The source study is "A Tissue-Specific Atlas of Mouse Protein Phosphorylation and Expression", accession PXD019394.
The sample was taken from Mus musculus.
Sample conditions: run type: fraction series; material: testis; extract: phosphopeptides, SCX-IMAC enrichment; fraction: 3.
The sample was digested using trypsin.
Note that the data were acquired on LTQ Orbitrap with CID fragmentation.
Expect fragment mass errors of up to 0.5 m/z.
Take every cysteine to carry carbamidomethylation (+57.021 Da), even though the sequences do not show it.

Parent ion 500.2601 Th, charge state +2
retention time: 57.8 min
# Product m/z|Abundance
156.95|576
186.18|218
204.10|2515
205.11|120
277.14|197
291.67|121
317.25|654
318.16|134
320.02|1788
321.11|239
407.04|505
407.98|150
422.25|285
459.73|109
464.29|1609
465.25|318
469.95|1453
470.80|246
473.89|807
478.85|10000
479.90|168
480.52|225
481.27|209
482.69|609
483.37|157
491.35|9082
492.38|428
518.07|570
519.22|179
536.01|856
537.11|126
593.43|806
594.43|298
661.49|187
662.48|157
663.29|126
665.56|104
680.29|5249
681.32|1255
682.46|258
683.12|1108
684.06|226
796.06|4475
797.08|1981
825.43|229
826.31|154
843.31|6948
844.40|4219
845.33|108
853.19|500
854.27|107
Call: (carb)-LYSEFLGK (high, 85%); or none of these (very low, 15%)
Modified residues: carbamylation on the N-terminus; Formula: C47H70N10O14; Calculated monoisotopic mass: 998.5073 Da; Precursor error: -1.6 ppm; Explained intensity: 73%; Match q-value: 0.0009
Fragment assignments: 204.10 is y2, 317.25 is y3, 464.29 is y4, 593.43 is y5, 680.29 is y6, 843.31 is y7, 422.25 is y7(2+), 156.95 is b1, 320.02 is b2, 407.04 is b3, 536.01 is b4, 683.12 is b5, 796.06 is b6, 853.19 is b7, 518.07 is b4-H2O, 491.35 is precursor-H2O(2+), 407.98 is b3+i, 465.25 is y4+i, 519.22 is b4-H2O+i, 537.11 is b4+i, 594.43 is y5+i, 681.32 is y6+i, 684.06 is b5+i, 797.08 is b6+i, 844.40 is y7+i, 854.27 is b7+i